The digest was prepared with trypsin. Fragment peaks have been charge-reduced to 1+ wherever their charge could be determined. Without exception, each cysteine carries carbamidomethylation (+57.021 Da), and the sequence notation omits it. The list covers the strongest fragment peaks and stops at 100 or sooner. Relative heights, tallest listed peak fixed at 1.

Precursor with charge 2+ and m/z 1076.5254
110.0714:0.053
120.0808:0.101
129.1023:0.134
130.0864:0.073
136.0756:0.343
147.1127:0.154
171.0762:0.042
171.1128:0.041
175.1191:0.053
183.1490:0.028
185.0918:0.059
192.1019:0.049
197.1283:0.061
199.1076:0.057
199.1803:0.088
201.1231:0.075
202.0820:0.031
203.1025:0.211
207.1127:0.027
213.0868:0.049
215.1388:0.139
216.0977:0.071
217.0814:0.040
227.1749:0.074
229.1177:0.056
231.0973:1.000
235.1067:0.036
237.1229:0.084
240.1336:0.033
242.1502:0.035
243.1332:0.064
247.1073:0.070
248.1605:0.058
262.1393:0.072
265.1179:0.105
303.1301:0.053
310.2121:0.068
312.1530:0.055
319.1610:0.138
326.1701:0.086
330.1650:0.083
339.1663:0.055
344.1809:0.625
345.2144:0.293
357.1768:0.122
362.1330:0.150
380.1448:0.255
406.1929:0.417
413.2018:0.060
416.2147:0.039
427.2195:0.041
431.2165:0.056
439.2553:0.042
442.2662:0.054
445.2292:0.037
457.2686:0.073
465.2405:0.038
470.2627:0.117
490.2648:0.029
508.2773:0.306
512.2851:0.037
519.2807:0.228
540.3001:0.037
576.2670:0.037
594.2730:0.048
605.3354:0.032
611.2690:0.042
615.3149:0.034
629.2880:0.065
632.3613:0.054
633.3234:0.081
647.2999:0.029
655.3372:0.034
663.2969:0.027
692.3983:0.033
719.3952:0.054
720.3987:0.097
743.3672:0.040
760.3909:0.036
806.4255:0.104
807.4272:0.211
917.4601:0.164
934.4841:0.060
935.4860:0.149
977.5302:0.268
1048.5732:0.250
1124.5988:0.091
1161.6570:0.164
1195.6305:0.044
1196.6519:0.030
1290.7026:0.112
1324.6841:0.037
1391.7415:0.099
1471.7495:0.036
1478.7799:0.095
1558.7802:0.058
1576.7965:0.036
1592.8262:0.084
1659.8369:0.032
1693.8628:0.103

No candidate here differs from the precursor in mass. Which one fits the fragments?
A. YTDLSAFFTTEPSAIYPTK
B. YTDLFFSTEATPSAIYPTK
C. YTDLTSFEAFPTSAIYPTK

Choose C, YTDLTSFEAFPTSAIYPTK.

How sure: very high, 99%
Explained peaks:
- 147.11: y1 +K
- 248.16: y2 +T
- 345.21: y3 +P
- 508.28: y4 +Y
- 692.40: y6 +AI
- 977.53: y9 +PTS
- 1124.60: y10 +F
- 1195.63: y11 +A
- 1324.68: y12 +E
- 1471.75: y13 +F
- 1558.78: y14 +S
- 1659.84: y15 +T
- 265.12: b2 +YT
- 380.14: b3 +D
- 594.27: b5 +LT
- 129.10: y1-H2O
- 130.09: y1-NH3
- 490.26: y4-H2O
- 247.11: b2-H2O
- 362.13: b3-H2O
- 576.27: b5-H2O
- 663.30: b6-H2O
- 237.12: a2
- 312.15: internal-TDL-H2O
- 330.17: internal-TDL
- 357.18: internal-PTSA
- 431.22: internal-TDLT
- 470.26: internal-PTSAI
- 633.32: internal-PTSAIY
- 120.08: immonium F
- 136.08: immonium Y